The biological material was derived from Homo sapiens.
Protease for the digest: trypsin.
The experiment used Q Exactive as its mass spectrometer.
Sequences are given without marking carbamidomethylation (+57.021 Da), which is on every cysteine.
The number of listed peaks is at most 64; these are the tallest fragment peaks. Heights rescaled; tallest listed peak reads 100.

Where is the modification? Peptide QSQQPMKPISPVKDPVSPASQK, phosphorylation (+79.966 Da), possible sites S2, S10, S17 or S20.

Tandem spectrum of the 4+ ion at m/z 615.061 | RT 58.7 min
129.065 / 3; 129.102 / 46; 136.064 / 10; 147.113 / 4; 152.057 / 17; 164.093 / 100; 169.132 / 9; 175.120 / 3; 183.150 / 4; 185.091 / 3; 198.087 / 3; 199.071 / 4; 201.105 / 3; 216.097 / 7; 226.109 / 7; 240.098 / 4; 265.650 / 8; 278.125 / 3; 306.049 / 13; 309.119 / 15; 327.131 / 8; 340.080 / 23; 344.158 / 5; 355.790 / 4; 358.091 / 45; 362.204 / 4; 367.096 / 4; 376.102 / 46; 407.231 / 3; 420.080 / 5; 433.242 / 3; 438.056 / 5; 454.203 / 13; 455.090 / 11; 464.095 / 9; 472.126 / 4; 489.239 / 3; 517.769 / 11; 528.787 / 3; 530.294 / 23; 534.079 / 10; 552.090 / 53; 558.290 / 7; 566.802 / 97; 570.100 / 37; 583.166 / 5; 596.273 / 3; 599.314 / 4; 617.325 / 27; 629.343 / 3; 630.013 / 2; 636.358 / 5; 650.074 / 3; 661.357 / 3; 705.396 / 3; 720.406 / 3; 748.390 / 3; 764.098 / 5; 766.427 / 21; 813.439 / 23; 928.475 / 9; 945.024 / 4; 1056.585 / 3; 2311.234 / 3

Looking at y6 at 617.325, y8 at 813.439 and y9 at 928.475, the match is with S10, not with S17. Judged by b2 at 216.097 and b3 at 344.158, the fit is to S10 and not to S2. Fits S10, not S20: y5 at 530.294, y6 at 617.325 and y8 at 813.439. It is on S10, making the peptide QSQQPMKPIS[Phospho]PVKDPVSPASQK.

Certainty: near certain, 99%
Peak assignments: 147.113 -> y1, 362.204 -> y3, 433.242 -> y4, 530.294 -> y5, 265.650 -> y5 2+, 617.325 -> y6, 813.439 -> y8, 407.231 -> y8 2+, 928.475 -> y9, 1056.585 -> y10, 528.787 -> y10 2+, 216.097 -> b2, 344.158 -> b3, 129.102 -> y1-H2O, 599.314 -> y6-H2O, 661.357 -> y13-H3PO4 2+, 766.427 -> y15-H3PO4 2+, 198.087 -> b2-H2O, 199.071 -> b2-NH3, 327.131 -> b3-NH3, 454.203 -> b4-H2O